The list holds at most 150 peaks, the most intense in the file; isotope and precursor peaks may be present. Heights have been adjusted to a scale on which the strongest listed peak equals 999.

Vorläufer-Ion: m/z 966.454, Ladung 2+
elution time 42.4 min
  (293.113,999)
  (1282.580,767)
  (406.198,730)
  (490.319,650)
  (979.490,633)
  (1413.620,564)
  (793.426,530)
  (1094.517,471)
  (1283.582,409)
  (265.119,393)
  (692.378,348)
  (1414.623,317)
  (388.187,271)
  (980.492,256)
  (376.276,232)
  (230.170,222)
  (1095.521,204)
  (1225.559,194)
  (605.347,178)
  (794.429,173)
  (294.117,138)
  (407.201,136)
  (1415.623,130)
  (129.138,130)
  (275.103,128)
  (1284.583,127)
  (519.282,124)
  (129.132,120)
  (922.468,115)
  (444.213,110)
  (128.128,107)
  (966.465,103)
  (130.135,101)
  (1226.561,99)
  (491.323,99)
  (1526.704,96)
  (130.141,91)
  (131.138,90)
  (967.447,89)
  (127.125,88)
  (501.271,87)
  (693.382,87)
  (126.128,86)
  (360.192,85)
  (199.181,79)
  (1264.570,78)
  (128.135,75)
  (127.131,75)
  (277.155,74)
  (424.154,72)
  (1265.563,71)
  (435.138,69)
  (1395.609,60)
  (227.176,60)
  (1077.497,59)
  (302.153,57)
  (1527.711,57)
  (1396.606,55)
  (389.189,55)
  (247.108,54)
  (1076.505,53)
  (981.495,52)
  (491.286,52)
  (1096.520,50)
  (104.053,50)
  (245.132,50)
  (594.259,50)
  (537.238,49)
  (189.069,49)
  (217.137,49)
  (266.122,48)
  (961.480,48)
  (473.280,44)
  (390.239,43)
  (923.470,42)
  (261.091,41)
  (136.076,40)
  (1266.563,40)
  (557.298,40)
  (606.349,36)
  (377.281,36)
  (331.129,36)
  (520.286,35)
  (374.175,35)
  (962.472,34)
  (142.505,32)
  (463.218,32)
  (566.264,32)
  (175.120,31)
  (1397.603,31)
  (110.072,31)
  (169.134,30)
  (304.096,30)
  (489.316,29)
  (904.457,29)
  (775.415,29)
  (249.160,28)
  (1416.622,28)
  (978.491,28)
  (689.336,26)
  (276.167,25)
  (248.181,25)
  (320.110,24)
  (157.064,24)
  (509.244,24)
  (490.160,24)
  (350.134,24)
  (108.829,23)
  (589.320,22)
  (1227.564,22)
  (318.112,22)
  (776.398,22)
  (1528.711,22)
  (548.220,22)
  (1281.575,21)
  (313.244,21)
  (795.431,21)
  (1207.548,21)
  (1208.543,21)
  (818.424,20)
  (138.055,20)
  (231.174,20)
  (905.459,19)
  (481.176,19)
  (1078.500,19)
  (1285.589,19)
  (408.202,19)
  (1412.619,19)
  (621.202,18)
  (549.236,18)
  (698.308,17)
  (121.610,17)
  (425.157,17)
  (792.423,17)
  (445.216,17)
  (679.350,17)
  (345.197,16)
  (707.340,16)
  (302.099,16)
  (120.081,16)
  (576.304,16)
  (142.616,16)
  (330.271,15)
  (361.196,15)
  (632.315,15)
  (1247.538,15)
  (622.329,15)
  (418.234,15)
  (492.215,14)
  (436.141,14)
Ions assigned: 104.053: Imm-M, 126.128: reporter ion, 127.125: reporter ion, 127.131: reporter ion, 128.128: reporter ion, 128.135: reporter ion, 129.132: reporter ion, 129.138: reporter ion, 130.135: reporter ion, 130.141: reporter ion, 131.138: reporter ion, 136.076: Imm-Y, 189.069: internal MG, 199.181: internal LI-CO, 217.137: internal IM-CO, 227.176: internal LI, 230.170: whole tag, 231.174: whole tag 13C, 245.132: internal IM, 249.160: internal YL-CO, 265.119: a2, 266.122: a2 13C, 275.103: b2-H2O, 277.155: internal YL, 293.113: b2, 294.117: b2 13C, 302.099: internal DGE, 302.153: internal IMG, 304.096: internal GMD, 320.110: internal MGM, 376.276: y1, 377.281: y1 13C, 388.187: b3-H2O, 389.189: b3-H2O 13C, 390.239: internal YLI, 406.198: b3, 407.201: b3 13C, 408.202: b3 13C2, 435.138: internal MGMD, 436.141: internal MGMD 13C, 490.319: y2, 491.286: a4, 491.323: y2 13C, 501.271: b4-H2O, 519.282: b4, 520.286: b4 13C, 605.347: y3, 606.349: y3 13C, 632.315: b5-H2O, 679.350: a6, 689.336: b6-H2O, 692.378: y4, 693.382: y4 13C, 698.308: y11-H2O^2, 707.340: b6, 775.415: y5-H2O, 776.398: y5-NH3, 793.426: y5, 794.429: y5 13C, 795.431: y5 13C2, 904.457: y6-H2O, 905.459: y6-H2O 13C, 922.468: y6, 923.470: y6 13C, 961.480: y7-H2O, 979.490: y7, 980.492: y7 13C, 981.495: y7 13C2, 1076.505: y8-H2O, 1077.497: y8-NH3, 1078.500: y8-NH3 13C, 1094.517: y8, 1095.521: y8 13C, 1096.520: y8 13C2, 1207.548: y9-H2O, 1208.543: y9-H2O 13C, 1225.559: y9, 1226.561: y9 13C, 1227.564: y9 13C2, 1264.570: y10-H2O, 1265.563: y10-H2O 13C, 1266.563: y10-H2O 13C2, 1282.580: y10, 1283.582: y10 13C, 1284.583: y10 13C2, 1285.589: y10 13C3, 1395.609: y11-H2O, 1396.606: y11-H2O 13C, 1397.603: y11-H2O 13C2, 1413.620: y11, 1414.623: y11 13C, 1415.623: y11 13C2, 1416.622: y11 13C3, 1526.704: y12, 1527.711: y12 13C, 1528.711: y12 13C2
Putative IDs:
1. EYLIMGMDGETSDNK(+229.16) (99%)
Modified residues: a TMT 6/10/11-plex tag on K15
Monoisotopic mass: 1930.8855 Da
Intensity explained: 88%
Backbone bonds with an ion: 13 of 14
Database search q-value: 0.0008
Order not fixed by the main ion series: E1-Y2

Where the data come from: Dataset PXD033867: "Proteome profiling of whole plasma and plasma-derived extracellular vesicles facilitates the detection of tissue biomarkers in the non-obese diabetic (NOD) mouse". Species of origin: Mus musculus. Digestion protease: trypsin. Spectra were acquired by HCD fragmentation; the instrument was Q Exactive HF.